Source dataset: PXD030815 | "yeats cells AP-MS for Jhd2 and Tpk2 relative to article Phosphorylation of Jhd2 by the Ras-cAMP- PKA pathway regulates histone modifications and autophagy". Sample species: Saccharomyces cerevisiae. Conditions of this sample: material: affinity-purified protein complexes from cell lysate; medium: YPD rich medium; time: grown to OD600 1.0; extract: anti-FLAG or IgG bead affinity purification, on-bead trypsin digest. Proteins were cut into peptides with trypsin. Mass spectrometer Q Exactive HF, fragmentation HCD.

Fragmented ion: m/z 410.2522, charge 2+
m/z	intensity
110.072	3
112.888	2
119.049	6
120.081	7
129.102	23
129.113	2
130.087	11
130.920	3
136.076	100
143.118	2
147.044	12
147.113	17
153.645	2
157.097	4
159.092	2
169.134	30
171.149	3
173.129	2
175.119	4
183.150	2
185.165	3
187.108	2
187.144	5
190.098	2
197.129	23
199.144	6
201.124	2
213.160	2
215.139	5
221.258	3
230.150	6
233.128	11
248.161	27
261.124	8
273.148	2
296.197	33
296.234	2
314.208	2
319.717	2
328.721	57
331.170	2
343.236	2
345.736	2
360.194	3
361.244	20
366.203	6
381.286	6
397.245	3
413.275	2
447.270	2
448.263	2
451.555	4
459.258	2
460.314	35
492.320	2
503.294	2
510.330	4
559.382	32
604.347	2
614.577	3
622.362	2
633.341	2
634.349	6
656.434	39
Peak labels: y1-H2O = 129.102, y1-NH3 = 130.087, immonium Y = 136.076, y1 = 147.113, int(PV-CO) = 169.134, int(VV-CO) = 171.149, int(VI-CO) = 185.165, int(IT-CO) = 187.144, int(PV) = 197.129, int(VV) = 199.144, int(VI) = 213.160, int(IT) = 215.139, y2-H2O = 230.150, a2 = 233.128, y2 = 248.161, b2 = 261.124, int(PVV) = 296.197, int(VIT) = 314.208, y6-H2O²⁺ = 319.717, y6²⁺ = 328.721, y3-H2O = 343.236, b3 = 360.194, y3 = 361.244, int(VVIT) = 413.275, b4 = 459.258, y4 = 460.314, int(PVVIT) = 510.330, y5 = 559.382, y6 = 656.434
Likeliest peptide: YPVVITK [99%]
Modifications: none | Theoretical neutral mass: 818.4902 Da | Intensity explained: 82% | Cleavages seen: 6 of 6 | Source protein: Multifunctional protein URA2 (URA2, P07259) | Species: Saccharomyces cerevisiae | Neutral mass: 818.490 Da